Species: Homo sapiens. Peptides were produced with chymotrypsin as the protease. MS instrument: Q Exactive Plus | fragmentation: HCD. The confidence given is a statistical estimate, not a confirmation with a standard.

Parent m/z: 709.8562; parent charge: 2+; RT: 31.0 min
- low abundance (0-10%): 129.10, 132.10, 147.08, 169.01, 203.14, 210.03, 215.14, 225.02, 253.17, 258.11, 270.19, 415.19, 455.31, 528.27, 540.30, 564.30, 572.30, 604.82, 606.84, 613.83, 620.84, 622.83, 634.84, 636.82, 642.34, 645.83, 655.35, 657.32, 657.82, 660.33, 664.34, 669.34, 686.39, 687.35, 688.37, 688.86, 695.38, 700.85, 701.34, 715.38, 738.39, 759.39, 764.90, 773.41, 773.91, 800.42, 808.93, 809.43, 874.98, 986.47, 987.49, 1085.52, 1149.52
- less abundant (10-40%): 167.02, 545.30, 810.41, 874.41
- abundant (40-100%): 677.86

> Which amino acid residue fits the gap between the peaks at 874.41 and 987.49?
Observed difference: 113.08. Matching residue: leucine or isoleucine (L/I). Residue mass: 113.08.

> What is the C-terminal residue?
Glutamine [Q].

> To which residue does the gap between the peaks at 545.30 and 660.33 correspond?
The peaks are 115.03 apart, matching aspartate (D) with residue mass 115.03.

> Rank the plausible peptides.
IRVNM(ox)EDLREQ
Confidence: 99%
Could also be: none

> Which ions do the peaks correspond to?
147.08 y1; 253.17 b2-NH3; 258.11 y2-H2O; 270.19 b2; 415.19 y3-NH3; 528.27 y4-NH3; 545.30 y4; 572.30 b9(2+); 636.82 b10(2+); 660.33 y5; 677.86 precursor-CH4SO(2+); 695.38 b6-CH4SO; 700.85 precursor-H2O(2+); 701.34 precursor-NH3(2+); 759.39 b6; 810.41 b7-CH4SO; 874.41 b7; 987.49 b8; 1085.52 y9-CH4SO; 1149.52 y9

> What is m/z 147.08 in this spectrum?
m/z 147.08 is y1: the last residue (Q), charge 1+.

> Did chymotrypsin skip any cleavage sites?
1 (after L8).